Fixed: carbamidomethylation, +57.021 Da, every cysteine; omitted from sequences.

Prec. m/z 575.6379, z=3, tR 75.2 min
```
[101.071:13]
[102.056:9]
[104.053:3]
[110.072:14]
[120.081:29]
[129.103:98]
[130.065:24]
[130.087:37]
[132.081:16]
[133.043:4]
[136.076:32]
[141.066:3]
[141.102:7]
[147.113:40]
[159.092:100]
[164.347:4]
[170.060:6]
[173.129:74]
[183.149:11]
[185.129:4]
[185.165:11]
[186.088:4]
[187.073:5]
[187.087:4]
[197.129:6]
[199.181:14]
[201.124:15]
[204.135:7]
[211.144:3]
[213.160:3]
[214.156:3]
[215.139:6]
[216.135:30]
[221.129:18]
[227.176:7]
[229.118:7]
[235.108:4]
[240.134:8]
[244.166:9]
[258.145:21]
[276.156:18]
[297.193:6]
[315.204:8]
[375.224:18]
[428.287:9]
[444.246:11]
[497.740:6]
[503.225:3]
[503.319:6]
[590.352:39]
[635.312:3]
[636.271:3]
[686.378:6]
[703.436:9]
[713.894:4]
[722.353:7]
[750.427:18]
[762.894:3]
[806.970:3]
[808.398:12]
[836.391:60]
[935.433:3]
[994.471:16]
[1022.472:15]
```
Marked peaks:
147.113: y1 +K
276.156: y2 +E
375.224: y3 +V
503.319: y4 +K
590.352: y5 +S
703.436: y6 +I
762.894: y12^2
201.124: b2 +SL
635.312: b5 +YRD
722.353: b6 +S
836.391: b7 +N
1022.472: b8 +W
129.103: y1-18
130.087: y1-17
258.145: y2-18
503.225: b8-17^2
173.129: a2
808.398: a7
994.471: a8
216.135: int(SK)
229.118: int(VE)
297.193: int(SKV-18)
315.204: int(SKV)
428.287: int(ISKV)
444.246: int(SKVE)
102.056: Imm-E
136.076: Imm-Y
159.092: Imm-W
Putative peptide: SLYRDSNWISKVEK
Confidence: 0.99
Theoretical neutral mass: 1723.8893 Da
Cleavages seen: 10 of 13
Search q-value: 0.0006
Organism: Mus musculus
Order taken from the database: S1-L2, Y3-D5

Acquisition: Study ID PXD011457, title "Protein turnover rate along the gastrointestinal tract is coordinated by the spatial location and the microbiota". Sample origin: Mus musculus. Sample conditions: fraction: SAX fraction pH 11. Proteins were subjected to digestion with trypsin. MS2 fragmentation method: HCD.